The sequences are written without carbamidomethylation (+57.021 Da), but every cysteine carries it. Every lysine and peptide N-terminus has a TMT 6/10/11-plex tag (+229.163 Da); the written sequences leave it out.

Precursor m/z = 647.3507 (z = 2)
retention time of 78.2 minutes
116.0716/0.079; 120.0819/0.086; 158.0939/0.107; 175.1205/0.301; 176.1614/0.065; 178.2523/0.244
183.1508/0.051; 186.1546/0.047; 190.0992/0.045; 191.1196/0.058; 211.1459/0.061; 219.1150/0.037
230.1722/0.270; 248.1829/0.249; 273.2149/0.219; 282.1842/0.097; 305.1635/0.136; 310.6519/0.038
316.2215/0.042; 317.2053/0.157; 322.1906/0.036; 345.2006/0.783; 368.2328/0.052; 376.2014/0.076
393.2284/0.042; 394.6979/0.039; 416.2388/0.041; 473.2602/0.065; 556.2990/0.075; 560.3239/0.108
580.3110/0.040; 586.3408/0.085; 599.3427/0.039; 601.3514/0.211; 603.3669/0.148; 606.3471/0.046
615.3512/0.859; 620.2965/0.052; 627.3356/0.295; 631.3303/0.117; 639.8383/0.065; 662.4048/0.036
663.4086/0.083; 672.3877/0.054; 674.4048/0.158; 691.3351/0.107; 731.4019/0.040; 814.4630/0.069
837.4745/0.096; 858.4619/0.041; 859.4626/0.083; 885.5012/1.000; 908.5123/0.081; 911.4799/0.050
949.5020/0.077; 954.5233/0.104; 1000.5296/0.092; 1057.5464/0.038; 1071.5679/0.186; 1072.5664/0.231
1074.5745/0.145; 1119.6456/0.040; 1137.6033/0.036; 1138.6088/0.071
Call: N(+0.98)AGM(+15.99)APLAFR
Conf.: confident, 99%
PTMs: deamidation on N1 and oxidation on M4
Molecular formula: C54[13C]4H93N14[15N]O16S
Share of listed intensity explained: 62%
Bonds covered: 8 of 9
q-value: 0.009
Measured neutral mass: 1292.687 Da
Order not shown by the fragments: P6-L7
Interpreted peaks: 885.5012 y9-CH4SO, 615.3512 parent-CH4SO²⁺, 345.2006 b1, 175.1205 y1, 627.3356 b5-CH4SO, 230.1722 whole tag, 674.4048 y6, 317.2053 a1, 603.3669 y5, 305.1635 y2-NH3, 158.0939 y1-NH3, 691.3351 b5, 282.1842 int(APL), 837.4745 b7-CH4SO, 120.0819 immonium F, 586.3408 y5-NH3, 908.5123 b8-CH4SO, 949.5020 y9, 376.2014 y3-NH3, 556.2990 b4-CH4SO, 814.4630 y8-CH4SO, 473.2602 b3, 620.2965 b4, 393.2284 y3, 416.2388 b2, 322.1906 y2

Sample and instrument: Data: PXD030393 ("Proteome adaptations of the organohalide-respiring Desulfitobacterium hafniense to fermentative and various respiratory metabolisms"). Source species: Desulfitobacterium hafniense DCB-2. Sample conditions: strain: DCB-2; material: cells; extract: OFF-Gel peptide fraction; fraction: 08. Proteins were proteolysed with trypsin. MS/MS on Orbitrap Fusion Lumos, fragmentation by HCD.